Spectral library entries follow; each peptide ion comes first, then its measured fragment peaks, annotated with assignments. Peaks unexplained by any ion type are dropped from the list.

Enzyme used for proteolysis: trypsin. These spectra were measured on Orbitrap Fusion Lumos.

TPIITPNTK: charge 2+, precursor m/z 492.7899
129.102=8 = y1-H2O
147.113=6 = y1
171.113=38 = a2
183.149=47 = int(PI-CO)
199.107=26 = b2
199.180=12 = int(II-CO)
211.144=27 = int(PI)
212.102=5 = int(PN)
227.175=6 = int(II)
230.150=3 = y2-H2O
248.159=7 = y2
294.182=6 = b3-H2O
312.191=20 = b3
313.151=8 = int(TPN)
324.227=4 = int(PII)
362.203=6 = y3
414.199=4 = int(TPNT)
425.274=6 = b4
441.245=6 = y4-H2O
459.255=90 = y4
542.291=12 = y5-H2O
560.303=67 = y5
655.374=12 = y6-H2O
673.386=100 = y6
786.470=63 = y7
883.527=61 = y8
984.572=9 = prec
Probability: 99%

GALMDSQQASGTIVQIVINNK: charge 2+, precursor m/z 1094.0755
129.102=20 = y1-H2O
216.097=20 = int(SQ)
228.135=16 = int(VQ)
242.149=90 = b3
244.129=14 = y2-NH3
247.073=10 = int(MD)
261.156=34 = y2
331.124=11 = int(DSQ)
341.219=33 = int(IVQ)
344.157=17 = int(SQQ)
358.175=28 = y3-NH3
360.157=14 = int(LMD)
375.198=85 = y3
459.180=11 = int(DSQQ)
462.165=15 = int(MDSQ)
488.283=97 = y4
575.250=15 = b6
587.349=100 = y5
700.430=24 = y6
811.468=25 = y7-NH3
828.495=28 = y7
927.560=24 = y8
1198.708=13 = y11
1285.736=63 = y12
1356.782=21 = y13
Probability: 99%

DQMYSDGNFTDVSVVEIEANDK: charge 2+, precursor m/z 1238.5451
104.052=3 = immonium M
129.102=5 = y1-H2O
136.075=8 = immonium Y
147.112=4 = y1
226.082=4 = b2-H2O
227.065=9 = b2-NH3
243.134=4 = int(EI)
244.092=100 = b2
251.104=4 = int(YS)
262.139=9 = y2
267.115=8 = int(MY-CO)
295.108=3 = int(MY)
358.109=4 = b3-NH3
359.159=4 = y3-NH3
375.132=31 = b3
376.181=22 = y3
415.218=5 = int(SVVE)
447.220=27 = y4
538.198=3 = b4
558.253=6 = y5-H2O
576.263=37 = y5
689.344=22 = y6
800.374=4 = y7-H2O
818.386=32 = y7
917.456=25 = y8
1103.546=27 = y10
Probability: 99%